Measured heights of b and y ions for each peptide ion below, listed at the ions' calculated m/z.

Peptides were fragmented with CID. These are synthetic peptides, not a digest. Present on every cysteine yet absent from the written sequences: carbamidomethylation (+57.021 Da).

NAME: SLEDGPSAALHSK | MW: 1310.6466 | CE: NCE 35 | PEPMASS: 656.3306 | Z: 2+
867.47: 1000 y9;
810.45: 628 y8;
556.27: 590 y11²⁺;
982.50: 577 y10;
599.27: 474 b6;
555.32: 423 y5;
1111.54: 308 y11;
445.19: 256 b4;
484.29: 256 y4;
612.81: 256 y12²⁺;
1078.52: 231 b11;
371.20: 218 y3;
434.24: 192 y9²⁺;
626.36: 192 y6;
491.75: 154 y10²⁺;
1165.55: 141 b12;
713.39: 128 y7;
201.12: 115 b2;
583.28: 103 b12²⁺;
330.17: 90 b3;
502.21: 90 b5;
234.14: 77 y2;
757.34: 77 b8;
828.37: 77 b9;
405.73: 64 y8²⁺;
941.46: 64 b10;
313.68: 38 y6²⁺;
357.20: 26 y7²⁺;
686.30: 26 b7
//

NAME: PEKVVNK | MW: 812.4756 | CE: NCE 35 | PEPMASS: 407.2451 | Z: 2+
587.39: 1000 y5;
227.10: 540 b2;
459.29: 450 y4;
716.43: 310 y6;
553.33: 270 b5;
454.27: 240 b4;
667.38: 240 b6;
360.22: 220 y3;
261.16: 180 y2;
355.20: 180 b3;
147.11: 110 y1;
358.72: 60 y6²⁺;
294.20: 50 y5²⁺
//

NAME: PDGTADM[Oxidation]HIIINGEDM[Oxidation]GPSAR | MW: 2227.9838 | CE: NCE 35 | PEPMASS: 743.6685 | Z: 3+
534.24: 1000 b10²⁺;
1049.43: 937 y10;
477.70: 912 b9²⁺;
935.39: 823 y9;
1008.96: 696 y19²⁺;
1162.52: 633 y11;
590.79: 583 b11²⁺;
634.30: 570 y6;
836.89: 570 y15²⁺;
525.22: 494 y10²⁺;
647.81: 405 b12²⁺;
487.26: 392 y5;
1275.60: 392 y12;
1067.48: 367 b10;
557.22: 354 b6;
581.76: 354 y11²⁺;
798.35: 354 b15²⁺;
841.31: 342 b8;
878.37: 304 y8;
1066.47: 304 y20²⁺;
929.92: 291 y17²⁺;
468.20: 228 y9²⁺;
1180.57: 215 b11;
676.32: 203 b13²⁺;
694.85: 203 y13²⁺;
421.16: 190 b8²⁺;
954.40: 190 b9;
430.24: 165 y4;
749.32: 165 y7;
871.87: 165 b16²⁺;
1027.94: 165 b20²⁺;
894.41: 114 y16²⁺;
900.38: 101 b17²⁺;
442.19: 76 b5;
763.38: 76 y14²⁺;
371.16: 63 b4;
704.26: 51 b7;
270.11: 38 b3;
980.45: 38 y18²⁺;
992.42: 38 b19²⁺;
1294.61: 38 b12;
213.09: 25 b2;
244.13: 25 y5²⁺;
1388.68: 25 y13;
246.16: 13 y2;
333.19: 13 y3;
439.69: 13 y8²⁺;
948.91: 13 b18²⁺
//

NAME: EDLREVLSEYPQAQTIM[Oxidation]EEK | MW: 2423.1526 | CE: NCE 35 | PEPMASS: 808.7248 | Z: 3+
595.79: 1000 y10²⁺;
1234.59: 470 b10;
1190.57: 350 y10;
766.37: 230 y6;
677.32: 200 y11²⁺;
1071.53: 180 b9;
1139.53: 180 b19²⁺;
617.80: 150 b10²⁺;
765.88: 150 b13²⁺;
894.42: 150 y7;
552.23: 130 y4;
965.46: 120 y8;
730.36: 110 b12²⁺;
855.46: 110 b7;
1010.49: 100 b17²⁺;
785.36: 90 y13²⁺;
742.37: 80 b6;
936.97: 80 b16²⁺;
665.32: 70 y5;
666.33: 70 b11²⁺;
829.90: 70 b14²⁺;
880.43: 70 b15²⁺;
536.27: 50 b9²⁺;
405.20: 40 y3;
942.49: 40 b8;
1075.01: 40 b18²⁺;
1093.52: 40 y9;
643.30: 30 b5;
741.84: 30 y12²⁺;
841.90: 30 y14²⁺;
1353.64: 30 y11;
1090.55: 20 y18²⁺;
1148.06: 20 y19²⁺;
276.16: 10 y2;
483.23: 10 y8²⁺;
514.26: 10 b4;
547.26: 10 y9²⁺;
955.96: 10 y16²⁺
//

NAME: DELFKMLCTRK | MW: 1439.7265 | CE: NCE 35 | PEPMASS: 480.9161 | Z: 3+
598.84: 1000 y9²⁺;
542.29: 320 y8²⁺;
245.08: 160 b2;
468.76: 90 y7²⁺;
404.26: 50 y3;
564.29: 50 y4;
358.16: 30 b3;
647.82: 20 b10²⁺;
663.36: 20 y10²⁺;
677.38: 20 y5;
764.36: 20 b6;
808.42: 20 y6
//

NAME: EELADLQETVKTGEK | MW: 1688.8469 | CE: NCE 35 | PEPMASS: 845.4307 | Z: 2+
716.39: 1000 y13²⁺;
1132.62: 670 y10;
891.48: 630 y8;
1019.54: 630 y9;
1247.65: 500 y11;
762.44: 460 y7;
562.32: 440 y5;
659.85: 440 y12²⁺;
434.22: 400 y4;
566.81: 350 y10²⁺;
780.91: 260 y14²⁺;
661.39: 250 y6;
624.33: 240 y11²⁺;
1318.68: 240 y12;
558.24: 140 b5;
333.18: 130 y3;
671.32: 120 b6;
1543.75: 100 b14;
372.18: 80 b3;
707.86: 80 b13²⁺;
799.38: 80 b7;
928.43: 80 b8;
259.09: 70 b2;
772.38: 70 b14²⁺;
1128.54: 70 b10;
1357.68: 70 b12;
1431.77: 60 y13;
1029.47: 50 b9;
443.21: 30 b4;
1414.71: 30 b13;
510.27: 20 y9²⁺;
628.82: 20 b11²⁺;
1256.64: 20 b11
//

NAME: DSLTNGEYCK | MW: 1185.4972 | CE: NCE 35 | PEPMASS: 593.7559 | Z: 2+
871.36: 1000 y7;
770.31: 710 y6;
656.27: 490 y5;
492.73: 480 y8²⁺;
470.21: 300 y3;
417.20: 230 b4;
984.45: 120 y8;
1040.40: 120 b9;
307.14: 110 y2;
316.15: 80 b3;
531.24: 80 b5;
717.30: 70 b7;
599.25: 60 y4;
880.37: 60 b8;
536.24: 50 y9²⁺;
203.07: 30 b2;
436.18: 30 y7²⁺
//